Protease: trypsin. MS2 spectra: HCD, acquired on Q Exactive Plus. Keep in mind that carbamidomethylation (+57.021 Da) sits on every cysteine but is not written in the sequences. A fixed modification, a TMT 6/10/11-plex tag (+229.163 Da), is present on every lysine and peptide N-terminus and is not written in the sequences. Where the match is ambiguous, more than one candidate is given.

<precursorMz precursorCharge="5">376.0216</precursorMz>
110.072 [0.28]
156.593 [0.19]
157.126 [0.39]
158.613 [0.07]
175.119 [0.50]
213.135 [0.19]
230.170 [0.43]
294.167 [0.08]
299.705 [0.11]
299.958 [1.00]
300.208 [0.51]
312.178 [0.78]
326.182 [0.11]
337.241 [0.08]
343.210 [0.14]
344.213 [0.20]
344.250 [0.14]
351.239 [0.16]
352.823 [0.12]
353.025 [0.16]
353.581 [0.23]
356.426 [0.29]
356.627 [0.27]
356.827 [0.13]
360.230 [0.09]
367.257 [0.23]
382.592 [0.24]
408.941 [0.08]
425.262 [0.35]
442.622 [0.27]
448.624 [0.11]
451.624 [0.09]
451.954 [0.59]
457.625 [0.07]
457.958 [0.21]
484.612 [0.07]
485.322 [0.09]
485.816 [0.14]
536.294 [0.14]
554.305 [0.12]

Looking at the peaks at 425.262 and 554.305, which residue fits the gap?
Here the gap is 129.043, a match for glutamate (E) with its residue mass of 129.043.

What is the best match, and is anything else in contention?
NKKS(+79.97)PEIHR
Est. probability: 99%

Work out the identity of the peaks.
| m/z | ion |
|---|---|
| 175.119 | y1 |
| 312.178 | y2 |
| 156.593 | y2 2+ |
| 425.262 | y3 |
| 213.135 | y3 2+ |
| 554.305 | y4 |
| 326.182 | y5 2+ |
| 344.213 | b1 |
| 351.239 | b2 2+ |
| 353.581 | b3 3+ |
| 484.612 | b6 3+ |
| 294.167 | y2-H2O |
| 536.294 | y4-H2O |
| 356.426 | parent-H3PO4 5+ |
| 110.072 | imm H |
| 230.170 | whole tag |
| 356.627 | parent-H3PO4 5+ isotope |
| 356.827 | parent-H3PO4 5+ 2nd isotope |

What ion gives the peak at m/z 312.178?
m/z 312.178, ion y2, the last 2 residues (HR), charge 1+.

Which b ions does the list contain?
b1, b2, b3 and b6.

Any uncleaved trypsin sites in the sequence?
The count is 2, after K2 and K3.